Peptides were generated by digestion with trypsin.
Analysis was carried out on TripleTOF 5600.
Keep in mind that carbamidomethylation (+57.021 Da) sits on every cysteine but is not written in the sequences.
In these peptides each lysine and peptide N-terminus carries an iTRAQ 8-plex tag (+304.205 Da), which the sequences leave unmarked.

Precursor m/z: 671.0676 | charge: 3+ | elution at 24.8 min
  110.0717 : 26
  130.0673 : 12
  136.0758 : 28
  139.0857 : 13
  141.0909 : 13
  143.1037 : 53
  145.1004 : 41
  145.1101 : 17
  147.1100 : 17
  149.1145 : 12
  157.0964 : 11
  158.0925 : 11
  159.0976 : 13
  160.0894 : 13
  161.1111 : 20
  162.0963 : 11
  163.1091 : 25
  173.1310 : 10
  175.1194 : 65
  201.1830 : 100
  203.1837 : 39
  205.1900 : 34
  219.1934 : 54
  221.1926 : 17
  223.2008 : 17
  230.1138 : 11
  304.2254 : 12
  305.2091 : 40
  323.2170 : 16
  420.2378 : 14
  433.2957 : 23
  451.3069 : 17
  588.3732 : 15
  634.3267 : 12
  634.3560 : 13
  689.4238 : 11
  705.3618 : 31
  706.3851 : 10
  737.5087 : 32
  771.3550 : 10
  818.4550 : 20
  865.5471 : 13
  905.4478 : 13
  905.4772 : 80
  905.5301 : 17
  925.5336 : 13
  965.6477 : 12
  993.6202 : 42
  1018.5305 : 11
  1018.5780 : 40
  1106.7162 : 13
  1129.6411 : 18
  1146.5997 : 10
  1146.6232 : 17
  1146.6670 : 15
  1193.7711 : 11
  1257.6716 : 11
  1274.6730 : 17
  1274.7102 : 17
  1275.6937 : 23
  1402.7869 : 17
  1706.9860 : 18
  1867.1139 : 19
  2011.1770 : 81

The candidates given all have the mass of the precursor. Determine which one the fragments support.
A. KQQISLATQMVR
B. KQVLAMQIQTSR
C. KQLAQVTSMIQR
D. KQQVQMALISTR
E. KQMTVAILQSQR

Answer A: KQQISLATQMVR.

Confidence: very high
Fragment matches:
158.0925 → y1-NH3
175.1194 → y1
305.2091 → intact tag
433.2957 → b2^2
588.3732 → b5-H2O^2
634.3267 → y5
689.4238 → b7^2
705.3618 → y6
737.5087 → b1
818.4550 → y7
905.4772 → y8
965.6477 → a3
993.6202 → b3
1018.5780 → y9
1106.7162 → b4
1146.6232 → y10
1257.6716 → y11-NH3
1274.6730 → y11
2011.1770 → parent